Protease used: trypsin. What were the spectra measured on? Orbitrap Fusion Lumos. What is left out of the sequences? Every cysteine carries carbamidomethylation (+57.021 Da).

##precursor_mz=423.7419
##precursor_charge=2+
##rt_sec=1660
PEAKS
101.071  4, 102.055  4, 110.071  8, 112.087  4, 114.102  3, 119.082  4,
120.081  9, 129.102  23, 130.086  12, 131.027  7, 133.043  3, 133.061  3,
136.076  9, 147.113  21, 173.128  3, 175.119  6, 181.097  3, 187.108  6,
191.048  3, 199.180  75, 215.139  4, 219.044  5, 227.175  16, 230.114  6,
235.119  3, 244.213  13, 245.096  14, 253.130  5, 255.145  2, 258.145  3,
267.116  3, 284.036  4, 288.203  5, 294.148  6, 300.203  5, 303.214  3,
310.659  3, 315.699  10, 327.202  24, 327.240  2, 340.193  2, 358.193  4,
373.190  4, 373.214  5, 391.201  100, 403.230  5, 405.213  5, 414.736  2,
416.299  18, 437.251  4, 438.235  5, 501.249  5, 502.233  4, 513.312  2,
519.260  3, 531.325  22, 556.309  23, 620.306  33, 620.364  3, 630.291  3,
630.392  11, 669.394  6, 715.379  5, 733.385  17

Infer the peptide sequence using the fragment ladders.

Since the precursor at m/z 423.7419 has charge 2+, its neutral mass is 845.469 Da.

Starting from water plus a proton (19.018), the y series reads from the C-terminus:
y1 147.113: +128.095 = K
y2 294.148: +147.035 = M(+15.99)
y3 391.201: +97.053 = P
y4 519.260: +128.059 = Q
y5 620.306: +101.046 = T
y6 733.385: +113.079 = L/I
From: last y ion; to: whole peptide (MH+); difference: 113.09 = L/I

Result: LLTQPM(ox)K, 845.468 Da (calculated). The mass differences alone cannot distinguish L from I.

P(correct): 99%
What each peak is: 101.07 imm Q; 129.10 y1-H2O; 130.09 y1-NH3; 147.11 y1; 199.18 a2; 215.14 internal LT; 227.18 b2; 230.11 internal TQ; 245.10 internal PM(ox); 294.15 y2; 310.66 y5 2+; 327.20 y3-CH4SO; 358.19 y6-H2O 2+; 373.19 y3-H2O; 391.20 y3; 414.74 p-H2O 2+; 501.25 y4-H2O; 502.23 y4-NH3; 519.26 y4; 556.31 y5-CH4SO; 620.31 y5; 669.39 y6-CH4SO; 715.38 y6-H2O; 733.39 y6